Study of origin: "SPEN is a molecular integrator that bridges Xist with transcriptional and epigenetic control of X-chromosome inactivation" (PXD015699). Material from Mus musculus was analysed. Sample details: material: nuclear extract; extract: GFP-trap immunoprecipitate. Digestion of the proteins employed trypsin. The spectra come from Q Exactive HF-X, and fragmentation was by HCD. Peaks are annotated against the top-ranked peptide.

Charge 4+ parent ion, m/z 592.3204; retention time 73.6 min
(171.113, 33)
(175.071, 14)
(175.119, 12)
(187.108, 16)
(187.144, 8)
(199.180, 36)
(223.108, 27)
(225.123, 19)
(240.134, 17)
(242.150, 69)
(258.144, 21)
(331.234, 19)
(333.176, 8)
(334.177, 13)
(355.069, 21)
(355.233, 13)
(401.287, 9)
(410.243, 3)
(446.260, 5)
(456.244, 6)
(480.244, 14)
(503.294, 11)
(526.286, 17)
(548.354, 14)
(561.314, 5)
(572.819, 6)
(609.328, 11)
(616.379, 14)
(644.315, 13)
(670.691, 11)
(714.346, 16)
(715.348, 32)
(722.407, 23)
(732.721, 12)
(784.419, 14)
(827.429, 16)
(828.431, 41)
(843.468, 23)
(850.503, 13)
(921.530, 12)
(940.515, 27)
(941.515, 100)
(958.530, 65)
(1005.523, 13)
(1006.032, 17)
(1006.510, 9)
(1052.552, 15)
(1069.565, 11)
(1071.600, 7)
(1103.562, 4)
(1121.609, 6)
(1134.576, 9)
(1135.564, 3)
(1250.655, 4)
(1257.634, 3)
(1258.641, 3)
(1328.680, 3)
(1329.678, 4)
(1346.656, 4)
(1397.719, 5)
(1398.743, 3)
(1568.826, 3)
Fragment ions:
- 171.113: b(2)+
- 722.407: y(6)+
- 258.144: b(3)+
- 331.234: y(3)+
- 1006.032: y(18)++ isotope
- 240.134: b(3)-H2O+
- 784.419: y(14)++
- 850.503: y(7)+
- 1005.523: y(18)++
- 732.721: y(20)+++
- 921.530: y(8)+
- 609.328: y(5)+
- 670.691: y(18)+++
- 1121.609: y(10)+
- 446.260: y(4)+
- 561.314: y(10)++
- 1397.719: y(12)+
- 1250.655: y(11)+
- 410.243: b(5)-H2O+
Assignment: VASVAENKGLFEEAAKLYDLAK
How sure: 99%
Modified residues: none
Formula: C107H172N26O34
Calculated mass: 2365.2529 Da
Backbone bonds with an ion: 13 of 21
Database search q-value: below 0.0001
Protein: Nuclear pore complex protein Nup93 (Nup93, Q8BJ71)
Location: 612-633
Order not shown by the fragments: V1-A2, A5-K8, G9-L10, E13-A14, L20-K22
Probable co-eluting peptide: IQLLAYFGEK, 2+, precursor 591.33. Ions: b(2)+ 242.150, y(3)+ 333.176, b(3)+ 355.233, y(4)+ 480.244, y(6)+ 714.346, y(7)+ 827.429, y(8)+ 940.515